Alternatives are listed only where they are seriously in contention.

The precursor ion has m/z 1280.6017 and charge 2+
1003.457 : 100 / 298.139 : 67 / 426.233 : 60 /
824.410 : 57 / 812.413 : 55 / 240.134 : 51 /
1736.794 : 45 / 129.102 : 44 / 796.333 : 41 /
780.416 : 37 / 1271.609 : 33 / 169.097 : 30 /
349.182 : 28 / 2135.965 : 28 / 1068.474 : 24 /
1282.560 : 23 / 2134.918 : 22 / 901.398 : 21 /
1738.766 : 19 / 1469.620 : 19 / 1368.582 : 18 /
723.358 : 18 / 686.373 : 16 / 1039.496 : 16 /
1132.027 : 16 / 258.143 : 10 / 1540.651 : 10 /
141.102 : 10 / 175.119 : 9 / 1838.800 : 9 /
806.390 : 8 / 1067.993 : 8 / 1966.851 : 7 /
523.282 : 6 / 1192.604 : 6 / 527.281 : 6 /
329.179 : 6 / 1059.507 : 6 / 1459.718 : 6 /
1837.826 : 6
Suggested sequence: PAEKPAETPVATSPTATDSTSGDSSR 99%
Error: -1.9 ppm
Bond coverage: 13 of 25
Protein match: UV excision repair protein RAD23 homolog B (RAD23B, P54727)
Taxon: Homo sapiens
Precursor neutral mass: 2559.189 Da
Order not fixed by the main ion series: P1-A2, P9-V10, S13-D18, S19-D23
Peak labels: a2 141.10; b2 169.10; y1 175.12; int EK-H2O 240.13; int EK 258.14; b3 298.14; int AEK 329.18; y3 349.18; b4 426.23; b5 523.28; b7 723.36; y8 796.33; b8-H2O 806.39; b8 824.41; y22(2+) 1067.99; y23(2+) 1132.03; b12 1192.60; precursor-H2O(2+) 1271.61; y14 1368.58; b15-H2O 1459.72; y15 1469.62; y16 1540.65; y18 1736.79; y19 1837.83; y20 1966.85; y22 2134.92

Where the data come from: The sample was obtained from Homo sapiens. The sample: run type: fraction series; strain: MHCC97H; material: cells; health: hepatocellular carcinoma; method: Q Exactive, data-dependent LC-MS/MS. Precursors were fragmented using HCD.